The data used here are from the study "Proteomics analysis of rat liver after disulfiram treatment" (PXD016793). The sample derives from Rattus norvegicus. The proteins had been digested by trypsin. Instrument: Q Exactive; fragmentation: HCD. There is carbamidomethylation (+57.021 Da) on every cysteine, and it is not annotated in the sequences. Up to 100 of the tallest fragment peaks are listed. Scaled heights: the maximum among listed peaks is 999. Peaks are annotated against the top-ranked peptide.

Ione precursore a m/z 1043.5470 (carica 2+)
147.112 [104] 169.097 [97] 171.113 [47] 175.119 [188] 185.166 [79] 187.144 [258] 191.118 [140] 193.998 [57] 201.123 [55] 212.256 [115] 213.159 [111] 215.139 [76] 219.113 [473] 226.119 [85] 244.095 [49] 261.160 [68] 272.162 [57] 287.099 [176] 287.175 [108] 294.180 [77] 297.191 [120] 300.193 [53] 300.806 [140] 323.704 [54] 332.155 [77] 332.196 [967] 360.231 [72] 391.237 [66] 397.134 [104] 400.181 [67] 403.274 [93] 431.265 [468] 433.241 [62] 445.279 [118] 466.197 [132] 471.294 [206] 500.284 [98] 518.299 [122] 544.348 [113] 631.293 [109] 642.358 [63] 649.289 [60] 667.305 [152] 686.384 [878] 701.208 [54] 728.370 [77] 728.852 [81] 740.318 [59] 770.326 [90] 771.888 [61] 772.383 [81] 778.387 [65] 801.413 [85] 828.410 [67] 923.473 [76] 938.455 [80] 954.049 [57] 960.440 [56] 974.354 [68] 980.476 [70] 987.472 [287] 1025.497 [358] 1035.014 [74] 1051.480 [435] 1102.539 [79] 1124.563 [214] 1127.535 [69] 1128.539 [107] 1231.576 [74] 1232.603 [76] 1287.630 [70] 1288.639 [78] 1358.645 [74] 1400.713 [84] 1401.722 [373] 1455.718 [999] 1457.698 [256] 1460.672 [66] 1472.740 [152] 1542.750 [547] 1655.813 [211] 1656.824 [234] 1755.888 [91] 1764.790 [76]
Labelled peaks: 175.119 (y1), 686.384 (y6), 801.413 (y7), 938.455 (y8), 1025.497 (y9), 1124.563 (y10), 1287.630 (y11), 1358.645 (y12), 1455.718 (y13), 728.370 (y13^2+), 1542.750 (y14), 771.888 (y14^2+), 1655.813 (y15), 828.410 (y15^2+), 219.113 (b2), 332.196 (b3), 431.265 (b4), 544.348 (b5), 1400.713 (b13), 191.118 (a2), 169.097 (int PA), 185.166 (int IV-CO), 187.144 (int LT-CO), 201.123 (int LS), 213.159 (int IV), 215.139 (int LT), 261.160 (int FI), 300.193 (int VLS), 772.383 (y14^2+ isotope), 1288.639 (y11 isotope), 1656.824 (y15 isotope)
Proposed peptide: AFIVLSPAYVSHDPEALTR
Certainty: 90%
Modifications: none
Error: -4.8 ppm
Matched intensity: 56%
Measured neutral mass: 2085.079 Da
Residues whose order the peaks leave open: A1-F2, P14-T18